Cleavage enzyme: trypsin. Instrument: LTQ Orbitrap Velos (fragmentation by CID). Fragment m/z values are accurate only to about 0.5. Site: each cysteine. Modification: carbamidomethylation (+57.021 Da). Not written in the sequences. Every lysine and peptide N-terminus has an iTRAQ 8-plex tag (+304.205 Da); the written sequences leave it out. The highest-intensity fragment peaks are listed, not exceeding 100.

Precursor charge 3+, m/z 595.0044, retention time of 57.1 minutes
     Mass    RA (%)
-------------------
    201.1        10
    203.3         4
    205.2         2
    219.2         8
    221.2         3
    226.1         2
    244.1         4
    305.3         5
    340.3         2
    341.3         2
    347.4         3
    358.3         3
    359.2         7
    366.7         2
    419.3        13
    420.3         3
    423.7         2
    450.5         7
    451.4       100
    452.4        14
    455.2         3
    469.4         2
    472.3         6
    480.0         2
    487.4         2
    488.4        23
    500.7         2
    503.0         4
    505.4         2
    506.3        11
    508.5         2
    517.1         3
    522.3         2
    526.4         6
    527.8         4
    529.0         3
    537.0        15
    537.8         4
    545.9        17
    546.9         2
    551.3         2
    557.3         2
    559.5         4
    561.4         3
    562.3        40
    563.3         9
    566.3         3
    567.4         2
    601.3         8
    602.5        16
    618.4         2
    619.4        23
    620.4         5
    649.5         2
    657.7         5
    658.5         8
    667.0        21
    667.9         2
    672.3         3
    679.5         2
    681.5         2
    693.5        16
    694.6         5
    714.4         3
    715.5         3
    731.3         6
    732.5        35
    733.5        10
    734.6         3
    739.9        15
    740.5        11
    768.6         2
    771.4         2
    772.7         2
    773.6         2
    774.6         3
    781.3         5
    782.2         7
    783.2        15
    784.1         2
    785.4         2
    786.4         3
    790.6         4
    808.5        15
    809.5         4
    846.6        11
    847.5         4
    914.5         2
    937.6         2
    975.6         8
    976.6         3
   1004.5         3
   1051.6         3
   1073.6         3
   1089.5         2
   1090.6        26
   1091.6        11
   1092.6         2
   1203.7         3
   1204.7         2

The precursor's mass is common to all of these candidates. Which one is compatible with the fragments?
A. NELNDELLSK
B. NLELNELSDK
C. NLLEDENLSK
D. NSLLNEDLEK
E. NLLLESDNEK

NSLLNEDLEK, listed as D.

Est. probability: 0.99
Explained peaks: b1 (419.3), b1 M+1 (420.3), y1 (451.4), y1 M+1 (452.4), y5 2+ (469.4), b6 2+ or b2-H2O (488.4), b2 (506.3), y6 2+ (526.4), b7-H2O 2+ (537.0), b7 2+ (545.9), y2-H2O (562.3), b8 2+ (602.5), b3 (619.4), b3 M+1 (620.4), b9 2+ (667.0), y3 (693.5), y3 M+1 (694.6), b4 (732.5), b4 M+1 (733.5), y4 (808.5), y4 M+1 (809.5), b5 (846.6), b5 M+1 (847.5), y5 (937.6), b6 (975.6), b6 M+1 (976.6), y6 (1051.6), b7 (1090.6), b7 M+1 (1091.6), b8 (1203.7), b8 M+1 (1204.7)